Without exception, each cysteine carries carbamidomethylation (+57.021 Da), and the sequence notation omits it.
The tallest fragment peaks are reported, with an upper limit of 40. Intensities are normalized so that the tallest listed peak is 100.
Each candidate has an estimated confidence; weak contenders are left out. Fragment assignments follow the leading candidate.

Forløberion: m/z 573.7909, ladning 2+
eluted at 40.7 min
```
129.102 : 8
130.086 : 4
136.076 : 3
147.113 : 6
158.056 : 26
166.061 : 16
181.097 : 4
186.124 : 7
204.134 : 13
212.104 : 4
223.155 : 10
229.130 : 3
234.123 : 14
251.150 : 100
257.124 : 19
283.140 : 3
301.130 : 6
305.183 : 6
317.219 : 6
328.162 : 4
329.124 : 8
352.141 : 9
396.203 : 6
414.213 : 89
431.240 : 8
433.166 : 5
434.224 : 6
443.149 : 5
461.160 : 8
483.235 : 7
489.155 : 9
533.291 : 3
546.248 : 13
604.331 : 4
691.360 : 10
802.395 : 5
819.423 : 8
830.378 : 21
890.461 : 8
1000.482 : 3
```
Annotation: 129.102 = y1-18, 130.086 = y1-17, 147.113 = y1, 158.056 = b1, 186.124 = y2-18, 204.134 = y2, 229.130 = a2, 257.124 = b2, 305.183 = y3, 328.162 = b3, 434.224 = y4, 533.291 = y5, 604.331 = y6, 691.360 = y7, 802.395 = y8-17, 819.423 = y8, 890.461 = y9, 1000.482 = b10
Proposed peptide: [Carbamyl]-NVAQSAVETGK (confidence 90%)
Intensity explained: 29%
Bond coverage: 10 of 10
Source protein: Perilipin-4-like isoform X1 (LOC113502218, A0A7E5WFK9)
Protein positions: 277-287
Species: Trichoplusia ni

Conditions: The analysed material came from Trichoplusia ni. Experimental condition: strain: High Five cells; material: purified recombinant human UBR4/KCMF1/CALM1 complex with copurified insect proteins; extract: HisTrap affinity and size-exclusion purification. Enzymatic digestion was performed using trypsin. MS2 spectra: HCD, acquired on Orbitrap Exploris 480.